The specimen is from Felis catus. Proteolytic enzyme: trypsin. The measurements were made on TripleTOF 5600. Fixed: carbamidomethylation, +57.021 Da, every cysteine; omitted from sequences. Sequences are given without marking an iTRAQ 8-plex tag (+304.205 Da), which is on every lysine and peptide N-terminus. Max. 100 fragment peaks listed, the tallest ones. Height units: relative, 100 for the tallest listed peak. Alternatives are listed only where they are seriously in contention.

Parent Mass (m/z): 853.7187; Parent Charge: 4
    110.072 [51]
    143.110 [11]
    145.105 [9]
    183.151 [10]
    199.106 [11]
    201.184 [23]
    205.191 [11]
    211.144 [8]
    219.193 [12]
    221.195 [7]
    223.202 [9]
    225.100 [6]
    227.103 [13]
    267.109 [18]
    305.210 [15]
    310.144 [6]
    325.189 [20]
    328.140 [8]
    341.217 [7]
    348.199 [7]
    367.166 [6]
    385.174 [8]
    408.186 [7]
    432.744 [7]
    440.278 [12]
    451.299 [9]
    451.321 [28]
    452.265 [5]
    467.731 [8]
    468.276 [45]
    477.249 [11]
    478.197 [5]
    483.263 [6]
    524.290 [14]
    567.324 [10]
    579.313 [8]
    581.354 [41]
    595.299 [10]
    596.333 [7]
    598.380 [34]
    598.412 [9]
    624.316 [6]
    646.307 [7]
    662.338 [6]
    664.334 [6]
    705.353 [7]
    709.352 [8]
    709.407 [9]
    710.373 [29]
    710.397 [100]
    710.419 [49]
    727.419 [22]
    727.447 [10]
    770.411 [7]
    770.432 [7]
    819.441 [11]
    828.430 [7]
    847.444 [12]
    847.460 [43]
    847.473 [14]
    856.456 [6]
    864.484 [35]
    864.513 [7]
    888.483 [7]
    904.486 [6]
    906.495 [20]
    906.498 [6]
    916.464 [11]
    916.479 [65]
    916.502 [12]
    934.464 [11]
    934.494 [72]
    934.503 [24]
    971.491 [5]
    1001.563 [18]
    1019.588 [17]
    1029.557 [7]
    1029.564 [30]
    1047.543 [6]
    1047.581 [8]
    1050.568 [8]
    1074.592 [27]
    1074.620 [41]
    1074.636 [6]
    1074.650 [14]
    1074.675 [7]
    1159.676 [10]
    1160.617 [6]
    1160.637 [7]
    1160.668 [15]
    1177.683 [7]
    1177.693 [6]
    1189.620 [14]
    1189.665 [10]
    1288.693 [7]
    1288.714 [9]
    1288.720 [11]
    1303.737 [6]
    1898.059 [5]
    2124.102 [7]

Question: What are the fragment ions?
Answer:
451.321	y_1+
598.380	y_2+
727.419	y_3+
864.484	y_4+
432.744	y_4++
1074.620	y_6+
1189.665	y_7+
1898.059	y_14+
468.276	b_1+
581.354	b_2+
710.397	b_3+
847.460	b_4+
934.494	b_5+
1047.581	b_6+
524.290	b_6++
1160.668	b_7+
1288.720	b_8+
709.407	y_3-H2O+
916.479	b_5-H2O+
1029.564	b_6-H2O+
828.430	b_12-NH3++
1160.637	b_18-H2O++
440.278	a_1+
906.495	a_5+
199.106	int PE-CO
211.144	int PL
227.103	int PE
267.109	int EH
341.217	int LNL
348.199	int PIH
110.072	imm. H
305.210	cleaved tag

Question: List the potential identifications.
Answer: YIEHSILQPETGPLNLIDPIHEFK, 0.99

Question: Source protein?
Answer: SAM domain-containing protein (SAMD9L, A0ABI7WMZ1), residues 177 to 200.

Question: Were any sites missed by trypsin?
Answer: The peptide contains none.

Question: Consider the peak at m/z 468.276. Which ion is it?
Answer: The peak at m/z 468.276 belongs to b_1+, i.e. the first residue (Y), charge 1+.

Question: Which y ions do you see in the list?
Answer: y1, y2, y3, y4, y6, y7 and y14.